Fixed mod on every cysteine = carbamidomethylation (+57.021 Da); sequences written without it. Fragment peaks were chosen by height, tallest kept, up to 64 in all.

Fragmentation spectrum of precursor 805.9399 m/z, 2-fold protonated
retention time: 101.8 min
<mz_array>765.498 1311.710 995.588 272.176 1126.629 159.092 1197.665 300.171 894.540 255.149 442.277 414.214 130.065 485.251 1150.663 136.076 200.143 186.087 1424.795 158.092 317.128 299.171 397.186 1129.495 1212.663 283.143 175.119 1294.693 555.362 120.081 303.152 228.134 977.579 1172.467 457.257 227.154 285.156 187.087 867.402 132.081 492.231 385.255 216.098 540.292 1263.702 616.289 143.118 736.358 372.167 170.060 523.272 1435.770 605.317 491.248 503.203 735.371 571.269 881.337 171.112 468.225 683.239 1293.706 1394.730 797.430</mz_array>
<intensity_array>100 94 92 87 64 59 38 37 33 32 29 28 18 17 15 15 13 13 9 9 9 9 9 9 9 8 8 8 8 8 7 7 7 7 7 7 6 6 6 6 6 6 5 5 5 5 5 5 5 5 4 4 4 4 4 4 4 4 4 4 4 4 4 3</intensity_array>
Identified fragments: 175.119 = y1 +R | 385.255 = y3 +PI | 442.277 = y4 +G | 555.362 = y5 +L | 765.498 = y7 +PL | 894.540 = y8 +E | 995.588 = y9 +T | 1126.629 = y10 +M | 1197.665 = y11 +A | 1311.710 = y12 +N | 1424.795 = y13 +L | 300.171 = b2 +WL | 414.214 = b3 +N | 485.251 = b4 +A | 616.289 = b5 +M | 158.092 = y1-NH3 | 977.579 = y9-H2O | 1293.706 = y12-H2O | 1294.693 = y12-NH3 | 397.186 = b3-NH3 | 468.225 = b4-NH3 | 272.176 = a2 | 457.257 = a4 | 797.430 = prec-NH3 2+ | 143.118 = internal-LG-CO | 171.112 = internal-LG | 186.087 = internal-NA | 228.134 = internal-LN | 299.171 = internal-LNA | 317.128 = internal-NAM | 159.092 = imm. W
Assignment: WLNAMTEPLLGPIR, 98%
Modifications: none
Theoretical neutral mass: 1609.8650 Da
Explained intensity: 77%
Bonds covered: 11 of 13
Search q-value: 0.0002
Source protein: YggT family protein (EHO51_06310, A0A3G8M5D8)
Precursor neutral mass: 1609.865 Da
Likely co-fragmented peptide: TPHDEWDYAGINFMMLSEQK (3+, m/z 804.69): 491.248 = y4 | 735.371 = y6 | 881.337 = b7 | 1172.467 = b10

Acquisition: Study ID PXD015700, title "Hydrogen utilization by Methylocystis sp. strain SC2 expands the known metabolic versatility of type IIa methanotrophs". Sample source (organism): Methylocystis hydrogenophila. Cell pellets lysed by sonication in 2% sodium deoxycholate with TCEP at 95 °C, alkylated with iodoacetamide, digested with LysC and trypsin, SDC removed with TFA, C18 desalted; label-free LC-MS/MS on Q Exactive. Experimental condition: strain: SC2; material: cells. The proteins had been digested by trypsin. Acquired on Q Exactive.